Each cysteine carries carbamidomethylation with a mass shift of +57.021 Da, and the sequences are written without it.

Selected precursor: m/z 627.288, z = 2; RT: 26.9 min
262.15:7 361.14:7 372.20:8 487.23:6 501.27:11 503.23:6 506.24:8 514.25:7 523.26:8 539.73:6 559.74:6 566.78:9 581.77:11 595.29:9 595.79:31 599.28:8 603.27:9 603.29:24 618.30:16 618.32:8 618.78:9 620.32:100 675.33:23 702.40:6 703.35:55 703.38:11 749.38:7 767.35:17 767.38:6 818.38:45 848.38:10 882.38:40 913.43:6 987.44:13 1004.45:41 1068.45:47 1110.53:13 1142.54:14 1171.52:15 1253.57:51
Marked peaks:
262.15  y2 +SR
523.26  y4 +FN
620.32  y5 +P
767.35  y6 +M[Oxidation]
882.38  y7 +D
1068.45  y8 +W
372.20  b3 +GKW
487.23  b4 +D
506.24  y4-NH3
603.29  y5-NH3
703.35  y6-CH4SO
818.38  y7-CH4SO
1004.45  y8-CH4SO
595.29  parent-CH4SO++
618.78  parent-NH3++
1253.57  parent
What it could be:
#1 GKWDM[Oxidation]PFNSR [0.99]
Molecular formula: C55H80N16O16S | Backbone bonds with an ion: 6 of 9

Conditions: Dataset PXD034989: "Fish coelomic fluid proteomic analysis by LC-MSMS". Enzymatic digestion was performed using trypsin. Mass spectrometer used: timsTOF Pro.